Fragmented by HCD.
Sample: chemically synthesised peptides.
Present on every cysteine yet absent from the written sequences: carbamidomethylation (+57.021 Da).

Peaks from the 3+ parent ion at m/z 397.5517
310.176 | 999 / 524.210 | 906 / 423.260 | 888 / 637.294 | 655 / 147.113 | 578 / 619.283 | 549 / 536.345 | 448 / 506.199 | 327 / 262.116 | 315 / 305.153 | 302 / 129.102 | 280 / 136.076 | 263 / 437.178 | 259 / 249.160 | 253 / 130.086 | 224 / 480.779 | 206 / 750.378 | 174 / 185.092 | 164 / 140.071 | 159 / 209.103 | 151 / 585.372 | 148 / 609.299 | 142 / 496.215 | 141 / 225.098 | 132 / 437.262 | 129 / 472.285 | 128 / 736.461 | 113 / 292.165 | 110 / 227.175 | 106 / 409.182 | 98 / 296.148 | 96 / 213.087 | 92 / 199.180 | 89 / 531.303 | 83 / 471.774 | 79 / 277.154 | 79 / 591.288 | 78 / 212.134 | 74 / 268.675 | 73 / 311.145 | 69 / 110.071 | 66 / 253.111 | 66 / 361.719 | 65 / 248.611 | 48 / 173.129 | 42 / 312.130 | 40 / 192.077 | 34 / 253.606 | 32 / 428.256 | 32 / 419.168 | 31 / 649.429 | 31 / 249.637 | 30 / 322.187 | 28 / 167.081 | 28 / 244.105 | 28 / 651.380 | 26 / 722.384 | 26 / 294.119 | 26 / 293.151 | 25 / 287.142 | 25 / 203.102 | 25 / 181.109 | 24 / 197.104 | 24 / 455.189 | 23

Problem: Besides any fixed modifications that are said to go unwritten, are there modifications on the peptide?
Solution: Modifications to report: none.

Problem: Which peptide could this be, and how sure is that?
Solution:
  ETSHSLLLYK | very high, 99%

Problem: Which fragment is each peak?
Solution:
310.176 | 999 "y2" / 524.210 | 906 "b5-H2O" / 423.260 | 888 "y3" / 637.294 | 655 "b6-H2O" / 147.113 | 578 "y1" / 619.283 | 549 "?" / 536.345 | 448 "y4" / 506.199 | 327 "?" / 262.116 | 315 "?" / 305.153 | 302 "?" / 129.102 | 280 "y1-H2O" / 136.076 | 263 "imm. Y" / 437.178 | 259 "b4-H2O" / 249.160 | 253 "int. LY-CO" / 130.086 | 224 "y1-NH3" / 480.779 | 206 "y8^2" / 750.378 | 174 "b7-H2O" / 185.092 | 164 "?" / 140.071 | 159 "?" / 209.103 | 151 "?" / 585.372 | 148 "?" / 609.299 | 142 "?" / 496.215 | 141 "?" / 225.098 | 132 "int. SH" / 437.262 | 129 "y7^2" / 472.285 | 128 "?" / 736.461 | 113 "y6" / 292.165 | 110 "y2-H2O" / 227.175 | 106 "int. LL" / 409.182 | 98 "?" / 296.148 | 96 "?" / 213.087 | 92 "b2-H2O" / 199.180 | 89 "int. LL-CO" / 531.303 | 83 "y9^2" / 471.774 | 79 "y8-H2O^2" / 277.154 | 79 "int. LY" / 591.288 | 78 "?" / 212.134 | 74 "y3^2" / 268.675 | 73 "y4^2" / 311.145 | 69 "?" / 110.071 | 66 "imm. H" / 253.111 | 66 "?" / 361.719 | 65 "?" / 248.611 | 48 "?" / 173.129 | 42 "?" / 312.130 | 40 "int. SHS" / 192.077 | 34 "?" / 253.606 | 32 "?" / 428.256 | 32 "y7-H2O^2" / 419.168 | 31 "?" / 649.429 | 31 "y5" / 249.637 | 30 "?" / 322.187 | 28 "?" / 167.081 | 28 "?" / 244.105 | 28 "?" / 651.380 | 26 "?" / 722.384 | 26 "?" / 294.119 | 26 "int. SHS-H2O" / 293.151 | 25 "y2-NH3" / 287.142 | 25 "?" / 203.102 | 25 "a2" / 181.109 | 24 "?" / 197.104 | 24 "int. SH-CO" / 455.189 | 23 "b4"

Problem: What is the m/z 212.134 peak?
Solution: The peak at m/z 212.134 is the ion y3^2, which here means the last 3 residues (LYK), charge 2+.

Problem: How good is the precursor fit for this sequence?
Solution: Calculated m/z 397.5520 implies an error of -0.9 ppm.